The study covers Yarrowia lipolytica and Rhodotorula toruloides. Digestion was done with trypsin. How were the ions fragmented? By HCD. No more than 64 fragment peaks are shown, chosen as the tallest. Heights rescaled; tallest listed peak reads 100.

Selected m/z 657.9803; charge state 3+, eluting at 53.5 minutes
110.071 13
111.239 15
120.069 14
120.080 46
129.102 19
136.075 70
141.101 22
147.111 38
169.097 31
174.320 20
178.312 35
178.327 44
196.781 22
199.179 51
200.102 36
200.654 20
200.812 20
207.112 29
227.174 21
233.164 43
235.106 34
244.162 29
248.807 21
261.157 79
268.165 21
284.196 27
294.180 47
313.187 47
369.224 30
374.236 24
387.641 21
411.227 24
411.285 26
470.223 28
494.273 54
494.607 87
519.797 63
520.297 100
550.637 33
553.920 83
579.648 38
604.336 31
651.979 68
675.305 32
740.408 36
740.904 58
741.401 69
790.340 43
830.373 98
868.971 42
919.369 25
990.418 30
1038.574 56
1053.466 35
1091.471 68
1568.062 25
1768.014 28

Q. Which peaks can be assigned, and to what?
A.
y1 +K 147.11
y2 +F 294.18
y5 +HDE 675.31
y6 +N(deam) 790.34
y7 +E 919.37
y8 +A 990.42
y9 +T 1091.47
y15 2+ 830.37
y15 3+ 553.92
b2 +QA 200.10
b3 +L 313.19
y1-H2O 129.10
p-H2O 3+ 651.98
int(PAV) 268.17
int(PAVSD) 470.22
imm. H 110.07
imm. F 120.08

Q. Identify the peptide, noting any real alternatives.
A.
1) QALPAVSDVTAEN(deam)HDEFK	0.98